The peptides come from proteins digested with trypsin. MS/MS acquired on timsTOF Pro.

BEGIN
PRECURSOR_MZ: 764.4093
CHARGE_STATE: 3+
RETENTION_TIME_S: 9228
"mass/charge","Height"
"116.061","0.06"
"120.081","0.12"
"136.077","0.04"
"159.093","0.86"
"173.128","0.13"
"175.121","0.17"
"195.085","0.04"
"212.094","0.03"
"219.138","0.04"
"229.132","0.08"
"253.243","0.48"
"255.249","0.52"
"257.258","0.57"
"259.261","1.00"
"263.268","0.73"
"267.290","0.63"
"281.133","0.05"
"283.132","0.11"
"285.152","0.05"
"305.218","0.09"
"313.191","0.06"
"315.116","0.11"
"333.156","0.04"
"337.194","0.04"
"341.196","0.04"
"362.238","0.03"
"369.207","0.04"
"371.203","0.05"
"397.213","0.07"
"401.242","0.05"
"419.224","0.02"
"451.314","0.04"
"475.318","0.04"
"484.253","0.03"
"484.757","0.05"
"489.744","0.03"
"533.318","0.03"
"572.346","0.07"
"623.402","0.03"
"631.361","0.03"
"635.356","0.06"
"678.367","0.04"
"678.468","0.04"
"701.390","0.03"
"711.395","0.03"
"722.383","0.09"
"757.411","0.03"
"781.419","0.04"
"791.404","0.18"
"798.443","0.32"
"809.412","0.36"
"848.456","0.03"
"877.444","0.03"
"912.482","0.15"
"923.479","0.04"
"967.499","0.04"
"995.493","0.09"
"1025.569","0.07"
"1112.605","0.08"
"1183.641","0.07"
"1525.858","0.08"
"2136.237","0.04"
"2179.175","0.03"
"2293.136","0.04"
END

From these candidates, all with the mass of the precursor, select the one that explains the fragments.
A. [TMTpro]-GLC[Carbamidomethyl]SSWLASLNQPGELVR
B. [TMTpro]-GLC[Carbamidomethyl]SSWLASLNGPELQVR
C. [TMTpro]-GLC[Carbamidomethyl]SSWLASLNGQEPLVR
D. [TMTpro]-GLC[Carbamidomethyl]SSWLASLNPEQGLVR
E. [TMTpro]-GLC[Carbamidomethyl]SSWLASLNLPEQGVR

The answer is [TMTpro]-GLC[Carbamidomethyl]SSWLASLNPEQGLVR, option D. b and y ions matched in the spectrum: 12 for A, 12 for B, 12 for C, 14 for D and 12 for E.

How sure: confident, 99%
Ions assigned:
159.093  immonium W
809.412  b5
798.443  y7
791.404  b5-18
175.121  y1
912.482  y8
995.493  b6
722.383  b4
1112.605  y10
572.346  y5
1183.641  y11
1025.569  y9
635.356  b3
967.499  a6
475.318  b2
781.419  y7-17
362.238  b1
701.390  y6